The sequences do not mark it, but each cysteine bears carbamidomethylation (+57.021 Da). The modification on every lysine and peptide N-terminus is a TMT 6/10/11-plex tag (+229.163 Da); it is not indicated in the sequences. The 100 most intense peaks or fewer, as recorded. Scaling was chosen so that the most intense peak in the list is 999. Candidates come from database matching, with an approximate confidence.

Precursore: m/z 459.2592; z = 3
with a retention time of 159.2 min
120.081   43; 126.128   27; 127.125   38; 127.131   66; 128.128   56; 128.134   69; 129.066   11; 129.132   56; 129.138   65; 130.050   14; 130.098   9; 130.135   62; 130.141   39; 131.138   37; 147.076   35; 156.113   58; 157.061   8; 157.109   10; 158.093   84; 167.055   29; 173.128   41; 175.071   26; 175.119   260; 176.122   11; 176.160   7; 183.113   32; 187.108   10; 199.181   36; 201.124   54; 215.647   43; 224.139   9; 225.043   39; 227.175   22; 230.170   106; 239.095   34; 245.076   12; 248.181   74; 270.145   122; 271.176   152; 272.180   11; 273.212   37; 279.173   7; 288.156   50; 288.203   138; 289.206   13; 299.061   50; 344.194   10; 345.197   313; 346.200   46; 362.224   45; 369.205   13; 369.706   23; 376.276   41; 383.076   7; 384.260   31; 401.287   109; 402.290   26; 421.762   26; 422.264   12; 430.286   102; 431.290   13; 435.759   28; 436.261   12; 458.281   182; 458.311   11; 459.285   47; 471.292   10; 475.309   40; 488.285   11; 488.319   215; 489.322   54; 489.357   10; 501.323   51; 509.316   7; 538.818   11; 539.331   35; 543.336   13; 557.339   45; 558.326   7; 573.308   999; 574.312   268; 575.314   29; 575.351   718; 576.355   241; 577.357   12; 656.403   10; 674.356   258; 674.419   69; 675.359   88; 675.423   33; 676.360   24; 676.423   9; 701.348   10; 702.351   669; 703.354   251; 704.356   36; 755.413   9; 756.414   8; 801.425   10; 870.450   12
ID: DIDEVSSLLR (confidence 99%)
Elemental formula: C56[13C]4H103N14[15N]O21; Calculated monoisotopic mass: 1374.7557 Da; Error: +0.0 ppm; Intensity explained: 85%; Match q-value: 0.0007; Source protein: T-complex protein 1 subunit theta (CCT8, P50990); Position in protein: 156-165; Taxon: Homo sapiens; Observed mass: 1374.756 Da; Stretches of unproven order: I2-D3
Ions assigned:
573.308,b3
575.351,y5
702.351,b4
345.197,b1
574.312,b3 13C
175.119,y1
674.356,a4
703.354,b4 13C
576.355,y5 13C
488.319,y4
271.176,y2-NH3
288.203,y2
270.145,int. SSL-H2O
401.287,y3
230.170,tag ion
430.286,a2
675.359,a4 13C
158.093,y1-NH3
674.419,y6
128.134,reporter ion
127.131,reporter ion
129.138,reporter ion
130.135,reporter ion
128.128,reporter ion
129.132,reporter ion
201.124,int. SL
489.322,y4 13C
288.156,int. SSL
346.200,b1 13C
557.339,y5-H2O
173.128,int. SL-CO
130.141,reporter ion
127.125,reporter ion
131.138,reporter ion
704.356,b4 13C2
199.181,int. LL-CO
147.076,int. SS-CO
675.423,y6 13C
183.113,int. SL-H2O
384.260,y3-NH3
575.314,b3 13C2
126.128,reporter ion
175.071,int. SS
402.290,y3 13C
676.360,a4 13C2
227.175,int. LL
289.206,y2 13C
431.290,a2 13C
245.076,int. DE
577.357,y5 13C2
272.180,y2-NH3 13C
176.122,y1 13C
187.108,int. VS
471.292,y4-NH3
157.109,y1-H2O
656.403,y6-H2O
801.425,b5
676.423,y6 13C2
157.061,int. SS-H2O
558.326,y5-NH3
279.173,y5-H2O++

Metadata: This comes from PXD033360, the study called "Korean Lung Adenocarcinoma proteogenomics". The sample under study is from Homo sapiens. The protein sample was treated with trypsin for digestion. Instrument used: Q Exactive. Fragmentation used: HCD.